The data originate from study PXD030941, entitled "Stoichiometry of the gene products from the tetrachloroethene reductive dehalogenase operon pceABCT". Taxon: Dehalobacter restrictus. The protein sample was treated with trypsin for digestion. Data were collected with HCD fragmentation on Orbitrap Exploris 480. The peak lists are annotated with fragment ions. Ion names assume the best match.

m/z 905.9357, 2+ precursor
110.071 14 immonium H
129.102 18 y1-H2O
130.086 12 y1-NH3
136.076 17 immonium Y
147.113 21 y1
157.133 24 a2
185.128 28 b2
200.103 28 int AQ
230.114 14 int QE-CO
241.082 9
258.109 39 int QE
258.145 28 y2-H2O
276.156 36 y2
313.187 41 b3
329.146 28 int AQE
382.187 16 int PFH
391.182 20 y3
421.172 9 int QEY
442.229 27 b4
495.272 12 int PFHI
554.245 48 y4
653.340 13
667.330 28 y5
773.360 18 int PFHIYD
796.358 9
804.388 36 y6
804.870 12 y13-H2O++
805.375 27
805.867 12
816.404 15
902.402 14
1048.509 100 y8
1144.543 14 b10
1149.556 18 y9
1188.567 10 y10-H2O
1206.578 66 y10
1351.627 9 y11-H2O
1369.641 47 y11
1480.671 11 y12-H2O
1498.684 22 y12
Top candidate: IAQEYGTPFHIYDEK
Confidence in the match: 0.99
Other possibilities: none close
Modified residues: none
Elemental formula: C84H119N19O26
Theoretical neutral mass: 1809.8574 Da
Error: -0.3 ppm
Matched intensity: 90%
Cleavages seen: 12 of 14
Protein: Diaminopimelate decarboxylase (lysA, A0A857DGJ6)
Position in protein: 16-30
Stretches of unproven order: I1-A2, P8-F9